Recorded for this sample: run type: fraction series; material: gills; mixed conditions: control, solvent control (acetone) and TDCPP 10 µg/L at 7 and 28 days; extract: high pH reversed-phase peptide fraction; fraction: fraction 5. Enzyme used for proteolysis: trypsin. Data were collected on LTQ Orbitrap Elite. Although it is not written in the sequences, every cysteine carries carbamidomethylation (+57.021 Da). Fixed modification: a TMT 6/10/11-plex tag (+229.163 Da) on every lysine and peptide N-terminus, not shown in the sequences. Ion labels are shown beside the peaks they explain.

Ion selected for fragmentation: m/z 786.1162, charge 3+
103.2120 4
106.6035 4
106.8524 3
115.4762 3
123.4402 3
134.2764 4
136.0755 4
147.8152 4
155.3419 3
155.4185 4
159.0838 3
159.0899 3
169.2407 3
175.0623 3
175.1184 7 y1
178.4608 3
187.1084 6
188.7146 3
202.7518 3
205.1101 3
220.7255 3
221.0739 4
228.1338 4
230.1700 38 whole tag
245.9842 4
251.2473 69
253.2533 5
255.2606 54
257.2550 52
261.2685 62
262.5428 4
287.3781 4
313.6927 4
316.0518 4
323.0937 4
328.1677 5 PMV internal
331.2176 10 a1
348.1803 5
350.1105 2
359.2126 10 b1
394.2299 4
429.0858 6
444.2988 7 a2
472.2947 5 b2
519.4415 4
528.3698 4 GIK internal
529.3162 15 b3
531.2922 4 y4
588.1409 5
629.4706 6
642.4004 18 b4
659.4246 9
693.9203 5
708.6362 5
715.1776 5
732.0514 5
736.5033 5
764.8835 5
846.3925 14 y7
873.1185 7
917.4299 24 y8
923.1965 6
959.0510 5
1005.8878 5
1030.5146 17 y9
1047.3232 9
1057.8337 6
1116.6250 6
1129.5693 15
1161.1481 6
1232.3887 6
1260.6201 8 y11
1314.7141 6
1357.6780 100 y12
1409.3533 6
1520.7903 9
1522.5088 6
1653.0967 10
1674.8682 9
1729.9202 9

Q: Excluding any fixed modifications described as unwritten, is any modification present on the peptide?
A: No.

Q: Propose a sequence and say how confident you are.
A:
1) ELGIKPMVIAGEELNER | 99%

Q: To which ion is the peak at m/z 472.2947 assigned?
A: Assignment for m/z 472.2947: b2, i.e. the first 2 residues (EL), charge 1+.

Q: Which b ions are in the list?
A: b1, b2, b3 and b4.